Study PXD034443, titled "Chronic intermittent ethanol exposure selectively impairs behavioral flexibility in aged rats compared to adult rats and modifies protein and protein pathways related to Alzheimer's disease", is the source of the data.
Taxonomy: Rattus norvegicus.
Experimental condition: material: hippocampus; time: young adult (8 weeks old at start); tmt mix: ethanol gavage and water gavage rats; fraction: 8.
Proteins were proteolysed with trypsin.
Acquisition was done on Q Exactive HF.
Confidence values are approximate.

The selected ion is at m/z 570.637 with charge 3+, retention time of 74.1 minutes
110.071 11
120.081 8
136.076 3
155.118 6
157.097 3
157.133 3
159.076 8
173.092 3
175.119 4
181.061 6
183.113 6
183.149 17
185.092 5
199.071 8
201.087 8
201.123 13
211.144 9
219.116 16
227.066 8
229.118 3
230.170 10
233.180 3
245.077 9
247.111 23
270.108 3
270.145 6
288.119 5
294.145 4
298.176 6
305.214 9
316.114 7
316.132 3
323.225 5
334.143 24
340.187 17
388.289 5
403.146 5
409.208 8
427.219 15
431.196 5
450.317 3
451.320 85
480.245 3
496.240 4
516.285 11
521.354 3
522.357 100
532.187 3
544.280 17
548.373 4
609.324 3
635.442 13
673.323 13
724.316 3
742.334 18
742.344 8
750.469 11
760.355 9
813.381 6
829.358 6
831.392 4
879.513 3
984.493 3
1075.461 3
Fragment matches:
y1 +K[TMTpro]: 451.320
y2 +A: 522.357
y3 +L: 635.442
y4 +D: 750.469
y5 +E: 879.513
b2 +M[Oxidation]V: 247.111
b3 +S: 334.143
b4 +P: 431.196
b5 +I: 544.280
b6 +E: 673.323
b7 +S: 760.355
b8 +A: 831.392
b10 +ED: 1075.461
b2-CH4SO: 183.113
b3-CH4SO: 270.145
b3-H2O: 316.132
b6-CH4SO: 609.324
b7-H2O: 742.344
b8-H2O: 813.381
a2: 219.116
a5: 516.285
int(SP-CO): 157.097
int(SA): 159.076
int(AE-CO): 173.092
int(PI-CO): 183.149
int(SP): 185.092
int(AE): 201.087
int(DL-CO): 201.123
int(PI): 211.144
int(ED-H2O): 227.066
int(DL): 229.118
int(ED): 245.077
int(ESA-H2O): 270.108
int(ESA): 288.119
int(SPI): 298.176
int(AED): 316.114
int(PIE): 340.187
int(SAED): 403.146
int(SPIE): 427.219
whole tag: 305.214
Matches:
- M[Oxidation]VSPIESAEDLAK[TMTpro] (99%)
Mods: oxidation on M1 and a TMTpro tag on K13; Chemical formula: C67[13C]7H125N15[15N]2O26S; Theoretical neutral mass: 1708.8878 Da; Neutral mass: 1708.889 Da; Residues the ladder does not order: M1-V2